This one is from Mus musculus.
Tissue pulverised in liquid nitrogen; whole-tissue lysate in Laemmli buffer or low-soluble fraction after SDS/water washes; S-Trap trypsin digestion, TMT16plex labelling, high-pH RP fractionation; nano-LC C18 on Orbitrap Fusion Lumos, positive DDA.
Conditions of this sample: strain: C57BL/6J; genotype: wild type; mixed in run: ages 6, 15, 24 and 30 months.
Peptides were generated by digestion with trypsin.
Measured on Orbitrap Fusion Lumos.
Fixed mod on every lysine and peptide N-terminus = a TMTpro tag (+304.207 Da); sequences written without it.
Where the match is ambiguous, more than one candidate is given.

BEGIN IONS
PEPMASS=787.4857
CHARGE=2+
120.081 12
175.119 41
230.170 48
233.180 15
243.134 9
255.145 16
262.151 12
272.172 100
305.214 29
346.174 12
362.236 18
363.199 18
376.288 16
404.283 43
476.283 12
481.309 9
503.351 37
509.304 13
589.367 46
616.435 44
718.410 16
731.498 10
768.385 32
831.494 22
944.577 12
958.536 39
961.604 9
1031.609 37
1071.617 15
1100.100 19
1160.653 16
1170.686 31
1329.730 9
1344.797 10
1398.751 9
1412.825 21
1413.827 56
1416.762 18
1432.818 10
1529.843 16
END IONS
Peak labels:
y2: 272.172
b3: 616.435
b1: 404.283
y1: 175.119
y8: 958.536
b2: 503.351
y10: 1170.686
intact tag: 305.214
a1: 376.288
y2-NH3: 255.145
y9: 1071.617
internal PTF: 346.174
Imm-F: 120.081
b6: 961.604
internal LE: 243.134
Ranked matches:
* VVLPTFVLEPR - 99%
Mods: only the fixed ones
Formula: C69[13C]7H125N15[15N]2O18
Explained intensity: 47%
Bonds covered: 6 of 10
Measured neutral mass: 1572.957 Da
Order taken from the database: P4-F6, V7-E9